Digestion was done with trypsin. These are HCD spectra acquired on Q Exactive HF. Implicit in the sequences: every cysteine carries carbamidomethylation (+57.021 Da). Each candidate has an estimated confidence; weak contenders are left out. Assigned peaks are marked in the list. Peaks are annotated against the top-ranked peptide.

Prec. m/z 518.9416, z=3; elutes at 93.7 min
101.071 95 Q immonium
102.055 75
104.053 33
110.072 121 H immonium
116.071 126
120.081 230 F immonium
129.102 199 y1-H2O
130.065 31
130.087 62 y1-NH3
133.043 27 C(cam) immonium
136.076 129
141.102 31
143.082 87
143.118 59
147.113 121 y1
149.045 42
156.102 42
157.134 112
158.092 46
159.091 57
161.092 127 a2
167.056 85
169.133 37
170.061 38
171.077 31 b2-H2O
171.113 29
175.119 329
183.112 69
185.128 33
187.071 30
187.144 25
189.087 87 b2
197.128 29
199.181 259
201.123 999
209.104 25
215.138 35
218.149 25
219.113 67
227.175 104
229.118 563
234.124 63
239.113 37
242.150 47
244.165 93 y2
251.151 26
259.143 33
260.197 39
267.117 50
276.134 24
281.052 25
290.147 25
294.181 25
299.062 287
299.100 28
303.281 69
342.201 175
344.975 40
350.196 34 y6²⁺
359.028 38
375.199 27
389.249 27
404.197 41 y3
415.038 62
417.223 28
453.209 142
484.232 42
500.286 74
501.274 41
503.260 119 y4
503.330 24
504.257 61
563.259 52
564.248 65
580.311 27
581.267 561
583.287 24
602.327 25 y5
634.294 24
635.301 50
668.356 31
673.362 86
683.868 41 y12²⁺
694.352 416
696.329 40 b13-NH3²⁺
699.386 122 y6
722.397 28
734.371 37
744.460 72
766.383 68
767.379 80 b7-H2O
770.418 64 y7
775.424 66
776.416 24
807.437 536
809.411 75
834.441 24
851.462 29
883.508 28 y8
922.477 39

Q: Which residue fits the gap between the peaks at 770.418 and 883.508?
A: Observed difference: 113.090. Matching residue: leucine or isoleucine (L/I). Residue mass: 113.084.

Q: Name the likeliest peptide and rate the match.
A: STFQAHLAPVVCPK (prob. 99%)

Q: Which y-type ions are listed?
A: y1, y2, y3, y4, y5, y6, y7, y8 and y12.

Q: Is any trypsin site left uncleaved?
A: There are none.